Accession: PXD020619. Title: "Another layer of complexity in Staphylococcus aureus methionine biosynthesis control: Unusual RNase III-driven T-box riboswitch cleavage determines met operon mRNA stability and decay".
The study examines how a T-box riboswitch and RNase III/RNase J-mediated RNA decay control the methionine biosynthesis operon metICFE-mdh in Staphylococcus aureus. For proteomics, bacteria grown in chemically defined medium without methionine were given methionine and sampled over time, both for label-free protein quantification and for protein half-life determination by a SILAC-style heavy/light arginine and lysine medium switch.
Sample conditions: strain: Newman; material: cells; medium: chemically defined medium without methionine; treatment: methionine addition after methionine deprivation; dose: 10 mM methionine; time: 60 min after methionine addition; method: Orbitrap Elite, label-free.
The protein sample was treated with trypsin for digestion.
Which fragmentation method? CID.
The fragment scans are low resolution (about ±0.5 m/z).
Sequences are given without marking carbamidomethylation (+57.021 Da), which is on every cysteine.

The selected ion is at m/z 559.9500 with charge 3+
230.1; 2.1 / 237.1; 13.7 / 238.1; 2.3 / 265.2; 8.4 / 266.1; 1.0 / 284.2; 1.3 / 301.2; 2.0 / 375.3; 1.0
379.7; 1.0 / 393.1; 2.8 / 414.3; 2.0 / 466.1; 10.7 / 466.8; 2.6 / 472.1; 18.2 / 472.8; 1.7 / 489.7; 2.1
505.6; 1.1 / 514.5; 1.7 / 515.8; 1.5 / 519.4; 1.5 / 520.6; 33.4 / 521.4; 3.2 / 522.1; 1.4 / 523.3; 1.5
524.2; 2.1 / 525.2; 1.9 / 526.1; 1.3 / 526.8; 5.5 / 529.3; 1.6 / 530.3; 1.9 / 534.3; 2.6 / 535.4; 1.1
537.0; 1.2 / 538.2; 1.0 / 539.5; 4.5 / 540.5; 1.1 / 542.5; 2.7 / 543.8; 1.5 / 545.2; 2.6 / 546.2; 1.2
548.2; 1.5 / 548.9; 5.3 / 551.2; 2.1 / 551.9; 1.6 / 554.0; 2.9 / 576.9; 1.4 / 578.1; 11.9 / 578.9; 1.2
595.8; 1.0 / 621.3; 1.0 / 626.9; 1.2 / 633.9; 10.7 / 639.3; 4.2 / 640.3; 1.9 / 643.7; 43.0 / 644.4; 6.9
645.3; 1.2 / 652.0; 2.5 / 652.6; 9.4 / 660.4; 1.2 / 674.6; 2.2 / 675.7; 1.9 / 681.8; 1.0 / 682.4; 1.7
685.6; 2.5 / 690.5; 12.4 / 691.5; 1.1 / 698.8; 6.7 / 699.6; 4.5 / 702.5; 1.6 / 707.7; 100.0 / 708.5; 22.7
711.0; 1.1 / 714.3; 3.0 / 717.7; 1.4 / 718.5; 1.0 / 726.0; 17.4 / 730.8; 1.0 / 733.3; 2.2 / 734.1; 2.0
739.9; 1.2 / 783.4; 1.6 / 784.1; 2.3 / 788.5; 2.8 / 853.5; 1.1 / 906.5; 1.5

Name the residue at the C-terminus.
It is arginine (R).

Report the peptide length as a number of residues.
A total of 14 residues.

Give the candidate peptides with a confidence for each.
TYQMDPANRLEALR
P(correct): 0.99
Runners-up: none

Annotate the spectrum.
m/z 237.1: a_2
m/z 265.2: b_2
m/z 393.1: b_3
m/z 466.1: y_12-H2O(3+)
m/z 472.1: y_8(2+) or y_12(3+)
m/z 520.6: y_9(2+)
m/z 524.2: b_4
m/z 539.5: b_9(2+)
m/z 578.1: y_10(2+)
m/z 639.3: b_5
m/z 640.3: b_5+i
m/z 643.7: y_11(2+)
m/z 707.7: y_12(2+)

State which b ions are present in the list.
b2, b3, b4, b5 and b9.

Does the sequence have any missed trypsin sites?
It contains 1, located after R9.